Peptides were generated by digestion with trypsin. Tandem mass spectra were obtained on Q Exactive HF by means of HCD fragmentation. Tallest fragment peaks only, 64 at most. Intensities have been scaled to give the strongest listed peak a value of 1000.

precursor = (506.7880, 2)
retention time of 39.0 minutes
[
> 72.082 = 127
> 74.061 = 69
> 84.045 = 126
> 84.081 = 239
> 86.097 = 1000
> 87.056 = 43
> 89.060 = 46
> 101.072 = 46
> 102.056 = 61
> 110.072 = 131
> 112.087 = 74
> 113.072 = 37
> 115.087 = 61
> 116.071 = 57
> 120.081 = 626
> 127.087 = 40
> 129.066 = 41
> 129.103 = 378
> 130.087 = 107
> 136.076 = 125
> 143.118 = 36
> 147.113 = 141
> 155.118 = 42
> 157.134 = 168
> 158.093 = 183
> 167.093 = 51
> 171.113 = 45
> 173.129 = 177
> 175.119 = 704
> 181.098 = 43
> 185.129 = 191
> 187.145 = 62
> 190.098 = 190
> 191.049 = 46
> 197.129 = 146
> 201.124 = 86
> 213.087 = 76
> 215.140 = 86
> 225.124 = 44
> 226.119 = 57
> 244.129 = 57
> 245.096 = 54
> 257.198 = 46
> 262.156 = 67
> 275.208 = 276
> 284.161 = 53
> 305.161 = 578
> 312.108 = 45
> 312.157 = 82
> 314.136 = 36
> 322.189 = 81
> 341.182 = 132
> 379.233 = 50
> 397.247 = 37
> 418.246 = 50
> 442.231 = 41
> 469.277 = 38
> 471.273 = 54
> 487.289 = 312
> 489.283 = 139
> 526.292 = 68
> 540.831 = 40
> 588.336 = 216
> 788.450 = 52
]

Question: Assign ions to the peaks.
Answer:
ion	m/z
y1	147.113
y2	275.208
y4	487.289
y5	588.336
y7	788.450
b2	225.124
b3	312.157
b5	526.292
y1-H2O	129.103
y1-NH3	130.087
y2-H2O	257.198
y4-H2O	469.277
a1	84.045
a2	197.129
a3	284.161
int(TPD)	314.136
int(PDK)	341.182
int(TPDK)	442.231
T immonium	74.061
K-NH3 immonium	84.081
L/I immonium	86.097
Q immonium	101.072

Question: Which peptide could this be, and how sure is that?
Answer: (pyro)-QLSLTPDKK
Confidence: 0.99

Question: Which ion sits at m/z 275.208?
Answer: For m/z 275.208, the assignment is y2: the last 2 residues (KK), charge 1+.

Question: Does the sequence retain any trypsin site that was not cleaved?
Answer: 1, on the C-terminal side of K8.

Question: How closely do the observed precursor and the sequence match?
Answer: With a calculated m/z of 506.7873, the error comes to +1.4 ppm.